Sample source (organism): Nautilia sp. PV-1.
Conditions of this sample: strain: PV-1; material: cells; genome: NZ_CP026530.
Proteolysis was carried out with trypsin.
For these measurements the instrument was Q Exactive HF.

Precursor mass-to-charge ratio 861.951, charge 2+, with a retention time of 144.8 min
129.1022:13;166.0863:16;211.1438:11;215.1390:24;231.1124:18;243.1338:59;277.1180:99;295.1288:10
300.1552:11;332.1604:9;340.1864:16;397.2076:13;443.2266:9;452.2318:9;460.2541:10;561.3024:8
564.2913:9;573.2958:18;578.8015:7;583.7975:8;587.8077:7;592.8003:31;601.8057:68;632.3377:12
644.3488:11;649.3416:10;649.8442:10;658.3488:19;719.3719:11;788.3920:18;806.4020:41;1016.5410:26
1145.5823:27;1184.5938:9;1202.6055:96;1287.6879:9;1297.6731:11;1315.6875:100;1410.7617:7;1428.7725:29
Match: KPYATASSPLEGLIEF (secure)
Elemental formula: C80H123N17O25; Monoisotopic mass: 1721.8876 Da; Bond coverage: 12 of 15; Source protein: Thiazole synthase (thiG, B9L7B6); Location: 244-259; Measured neutral mass: 1721.887 Da; Order taken from the database: K1-A4
Fragment ions: y1 166.0863 | y2 295.1288 | b4 460.2541 | b5 561.3024 | b6 632.3377 | b7 719.3719 | b8 806.4020 | b9^2 452.2318 | b10 1016.5410 | b11 1145.5823 | b11^2 573.2958 | b12 1202.6055 | b12^2 601.8057 | b13 1315.6875 | b13^2 658.3488 | b14 1428.7725 | y2-18 277.1180 | b4-17 443.2266 | b8-18 788.3920 | b11-18^2 564.2913 | b12-18 1184.5938 | b12-18^2 592.8003 | b13-18 1297.6731 | b13-18^2 649.3416 | b14-18 1410.7617 | a13 1287.6879 | internal-PL 211.1438 | internal-LE-28 215.1390 | internal-LE 243.1338 | internal-LEG 300.1552 | internal-PYA 332.1604 | internal-PLE 340.1864 | internal-PLEG 397.2076 | b13-18^2 M+1 649.8442